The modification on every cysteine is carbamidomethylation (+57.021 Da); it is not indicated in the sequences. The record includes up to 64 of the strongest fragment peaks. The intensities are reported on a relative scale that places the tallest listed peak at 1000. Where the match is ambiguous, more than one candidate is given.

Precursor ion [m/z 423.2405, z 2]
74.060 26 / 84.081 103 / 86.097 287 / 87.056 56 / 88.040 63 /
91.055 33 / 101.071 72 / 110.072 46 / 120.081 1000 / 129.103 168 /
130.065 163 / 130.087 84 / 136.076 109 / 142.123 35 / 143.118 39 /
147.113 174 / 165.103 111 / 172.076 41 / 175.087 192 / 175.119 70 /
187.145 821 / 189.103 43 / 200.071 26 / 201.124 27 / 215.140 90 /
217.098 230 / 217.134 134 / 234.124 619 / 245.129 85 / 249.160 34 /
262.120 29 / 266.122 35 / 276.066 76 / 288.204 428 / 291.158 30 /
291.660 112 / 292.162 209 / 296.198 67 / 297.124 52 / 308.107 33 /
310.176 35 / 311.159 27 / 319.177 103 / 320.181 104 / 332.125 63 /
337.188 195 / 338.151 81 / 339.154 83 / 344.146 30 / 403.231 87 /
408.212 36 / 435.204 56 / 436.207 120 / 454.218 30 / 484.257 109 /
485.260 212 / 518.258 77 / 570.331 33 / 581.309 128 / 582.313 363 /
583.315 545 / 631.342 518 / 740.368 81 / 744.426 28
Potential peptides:
1. TLLN[+0.9840]DLR 99%
Chemical formula: C36H64N10O13
Calculated mass: 844.4654 Da
Intensity explained: 27%
Measured neutral mass: 844.466 Da
Stretches of unproven order: none
Annotated peaks:
74.060  a1
86.097  immonium L/I
88.040  immonium D
175.119  y1
187.145  a2
215.140  b2
288.204  y2
344.146  LN[+0.9840]D internal
403.231  y3
518.258  y4
631.342  y5
744.426  y6

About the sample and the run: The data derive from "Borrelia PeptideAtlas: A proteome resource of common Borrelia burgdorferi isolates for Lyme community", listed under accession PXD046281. The sample was sourced from Borreliella burgdorferi. The sample: run type: fraction series; strain: B31-5A4; extract: total proteome, high pH reversed-phase fractionation; fraction: fraction 13.